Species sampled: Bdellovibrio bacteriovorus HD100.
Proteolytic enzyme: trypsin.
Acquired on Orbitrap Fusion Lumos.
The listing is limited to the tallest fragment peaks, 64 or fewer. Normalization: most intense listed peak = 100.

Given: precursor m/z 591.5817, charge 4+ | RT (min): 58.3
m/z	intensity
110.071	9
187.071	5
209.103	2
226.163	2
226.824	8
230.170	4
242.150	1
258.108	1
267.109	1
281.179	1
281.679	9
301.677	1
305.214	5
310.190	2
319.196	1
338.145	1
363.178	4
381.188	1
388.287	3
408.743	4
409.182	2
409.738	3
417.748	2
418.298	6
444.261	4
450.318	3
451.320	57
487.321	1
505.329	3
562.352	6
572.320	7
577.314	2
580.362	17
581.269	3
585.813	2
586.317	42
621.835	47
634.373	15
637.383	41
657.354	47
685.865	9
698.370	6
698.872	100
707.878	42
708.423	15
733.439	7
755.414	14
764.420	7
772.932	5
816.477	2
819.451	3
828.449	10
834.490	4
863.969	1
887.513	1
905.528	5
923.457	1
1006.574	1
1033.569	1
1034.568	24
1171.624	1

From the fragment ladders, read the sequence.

The precursor, m/z 591.5817 with charge state 4+, has neutral mass 2362.298 Da.

y series read C-terminus first; origin at water plus a proton (19.018):
y1 451.320: +432.302 = K(+304.21)
y2 580.362: +129.042 = E
y3 637.383: +57.021 = G
y4 708.423: +71.040 = A
MH+ exceeds the last y ion by 1654.88, corresponding to an unresolved gap

Starting from a proton (1.007), the b series reads from the N-terminus:
b1 418.298: +417.291 = L/I with the terminal +304.21
b2 505.329: +87.031 = S
b3 634.373: +129.044 = E
b4 733.439: +99.066 = V
b5 834.490: +101.051 = T
b6 905.528: +71.038 = A
b7 1034.568: +129.040 = E
b8 1171.624: +137.056 = H

Given the precursor mass, the b ion at 1171.624 and the y ion at 708.423 break bonds that are 484.27 apart: an unresolved gap

Partial sequence: (tmtpro)-LSEVTAEH[484.27 Da]AGEK(tmtpro). Each L may be isoleucine.

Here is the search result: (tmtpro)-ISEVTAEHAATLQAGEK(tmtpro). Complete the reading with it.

The gap of 484.27 is AATLQ, calculated 484.265.
Its calculated mass is 2362.299 Da, and the precursor gives 2362.298.

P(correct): 0.99
Interpreted peaks:
y1 451.320
y1^2 226.163
y2 580.362
y3 637.383
y3^2 319.196
y4 708.423
y14^3 577.314
b1 418.298
b2 505.329
b3 634.373
b4 733.439
b5 834.490
b6 905.528
b7 1034.568
b8 1171.624
b8^2 586.317
b9^2 621.835
b10^2 657.354
b11^2 707.878
b12^2 764.420
b13^2 828.449
b14^2 863.969
y2-H2O 562.352
y2-H2O^2 281.679
y3-H2O^2 310.190
y5-NH3 819.451
y5-H2O^2 409.738
b2-H2O 487.321
b5-H2O 816.477
b6-H2O 887.513
b11-H2O^2 698.872
b12-H2O^2 755.414
a7 1006.574
internal-GE 187.071
internal-HA 209.103
internal-LQ 242.150
internal-AGE 258.108
internal-EH 267.109
internal-AEH 338.145
internal-HAAT 381.188
internal-AEHA 409.182
imm. H 110.071
cleaved tag 305.214